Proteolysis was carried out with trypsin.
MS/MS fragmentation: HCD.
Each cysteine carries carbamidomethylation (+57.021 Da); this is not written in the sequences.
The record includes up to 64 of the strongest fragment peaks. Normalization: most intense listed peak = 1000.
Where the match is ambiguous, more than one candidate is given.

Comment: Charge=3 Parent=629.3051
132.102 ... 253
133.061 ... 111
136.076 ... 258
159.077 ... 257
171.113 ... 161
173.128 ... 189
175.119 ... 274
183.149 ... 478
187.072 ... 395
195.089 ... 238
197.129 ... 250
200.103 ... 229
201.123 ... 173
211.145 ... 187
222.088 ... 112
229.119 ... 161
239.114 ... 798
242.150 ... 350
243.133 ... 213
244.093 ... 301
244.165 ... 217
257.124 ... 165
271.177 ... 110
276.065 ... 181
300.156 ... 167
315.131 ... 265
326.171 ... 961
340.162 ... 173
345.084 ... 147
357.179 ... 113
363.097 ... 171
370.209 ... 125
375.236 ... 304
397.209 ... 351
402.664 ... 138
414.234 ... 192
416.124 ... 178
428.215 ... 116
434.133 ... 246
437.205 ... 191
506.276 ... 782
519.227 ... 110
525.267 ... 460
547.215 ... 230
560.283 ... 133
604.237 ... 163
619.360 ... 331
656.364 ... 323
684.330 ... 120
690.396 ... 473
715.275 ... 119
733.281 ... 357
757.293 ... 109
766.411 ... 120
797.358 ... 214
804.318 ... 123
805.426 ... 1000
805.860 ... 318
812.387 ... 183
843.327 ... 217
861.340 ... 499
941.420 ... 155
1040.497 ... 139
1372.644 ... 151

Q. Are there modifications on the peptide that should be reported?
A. No, nothing to report.

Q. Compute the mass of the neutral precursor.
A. Mass (neutral) 1884.893 Da, computed as (m/z − 1.00728) × 3.

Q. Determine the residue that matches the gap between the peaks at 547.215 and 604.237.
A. The separation is 57.022, consistent with glycine (G) at residue mass 57.021.

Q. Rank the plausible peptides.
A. CDSALGEAGLGAQPIDAQI - 99%

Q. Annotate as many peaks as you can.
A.
mz,ion
132.10,y1
656.36,y6
276.07,b2
363.10,b3
434.13,b4
547.22,b5
604.24,b6
733.28,b7
804.32,b8
861.34,b9
242.15,y2-H2O
243.13,y2-NH3
428.22,y4-H2O
766.41,y7-H2O
345.08,b3-H2O
416.12,b4-H2O
715.28,b7-H2O
843.33,b9-H2O
257.12,int GAQ
300.16,int LGE
315.13,int DAQ
326.17,int PID
370.21,int LGAQ
397.21,int PIDA
525.27,int PIDAQ
Looks chimeric with: THTVTSGVAHGAFDNDVDALMSLR (4+, m/z 629.31): y1 175.12, b2 239.11, b3 340.16, y3 375.24, y4 506.28, y5 619.36, b7 684.33, y6 690.40, y7 805.43